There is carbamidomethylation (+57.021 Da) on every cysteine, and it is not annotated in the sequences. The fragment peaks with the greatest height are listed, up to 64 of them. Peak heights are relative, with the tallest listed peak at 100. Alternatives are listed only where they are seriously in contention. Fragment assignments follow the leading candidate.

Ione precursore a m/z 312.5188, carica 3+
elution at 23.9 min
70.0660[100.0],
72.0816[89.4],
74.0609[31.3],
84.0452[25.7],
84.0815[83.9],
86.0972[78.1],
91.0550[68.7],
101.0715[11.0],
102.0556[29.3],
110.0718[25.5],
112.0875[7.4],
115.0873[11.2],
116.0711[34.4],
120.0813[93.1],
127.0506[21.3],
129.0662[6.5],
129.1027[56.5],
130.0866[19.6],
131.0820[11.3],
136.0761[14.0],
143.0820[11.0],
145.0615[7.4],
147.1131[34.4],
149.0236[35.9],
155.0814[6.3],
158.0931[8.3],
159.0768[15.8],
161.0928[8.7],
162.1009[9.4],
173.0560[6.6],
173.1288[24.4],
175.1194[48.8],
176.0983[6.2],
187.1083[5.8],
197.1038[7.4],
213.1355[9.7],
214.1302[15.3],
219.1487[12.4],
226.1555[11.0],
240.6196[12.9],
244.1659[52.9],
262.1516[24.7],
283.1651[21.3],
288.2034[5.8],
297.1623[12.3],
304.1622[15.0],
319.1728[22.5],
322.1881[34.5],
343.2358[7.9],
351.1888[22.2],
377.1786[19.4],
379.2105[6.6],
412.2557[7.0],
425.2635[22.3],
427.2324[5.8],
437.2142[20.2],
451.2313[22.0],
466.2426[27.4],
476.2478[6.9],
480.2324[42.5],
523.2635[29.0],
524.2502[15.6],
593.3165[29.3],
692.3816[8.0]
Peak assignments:
imm P	70.0660
imm V	72.0816
y(1)^2	74.0609
imm E-H2O	84.0452
imm K-NH3	84.0815
imm L/I	86.0972
imm E	102.0556
imm H	110.0718
imm R-NH3	112.0875
y(1)-H2O	129.1027
y(1)-NH3	130.0866
y(1)	147.1131
b(3)^2	176.0983
b(2)-NH3	197.1038
b(2)	214.1302
y(2)-H2O	226.1555
b(4)^2	240.6196
y(2)	244.1659
b(5)^2	297.1623
y(3)	343.2358
b(3)	351.1888
b(4)	480.2324
b(5)	593.3165
b(6)	692.3816
ID: GRHEIVPK
Est. probability: 99%
Alternative assignments: n/a
Mods: none
Elemental formula: C41H70N14O11
Theoretical neutral mass: 934.5348 Da
Precursor error: -0.3 ppm
Protein match: Proteasome subunit alpha type-3 (Psma3, O70435)
Protein positions: 223-230
Neutral mass: 934.535 Da
Order not fixed by the main ion series: G1-R2

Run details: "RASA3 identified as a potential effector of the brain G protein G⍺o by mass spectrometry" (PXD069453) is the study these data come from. This sample is of Mus musculus origin. Conditions of this sample: material: whole brain lysate immunoprecipitate; treatment: anti-Gαo IP, GTPγS; dose: 100 µM nucleotide; extract: gel plug in-gel tryptic digest. Peptides were produced with trypsin as the protease. The mass spectrometer used was Q Exactive Plus, with HCD as the fragmentation method.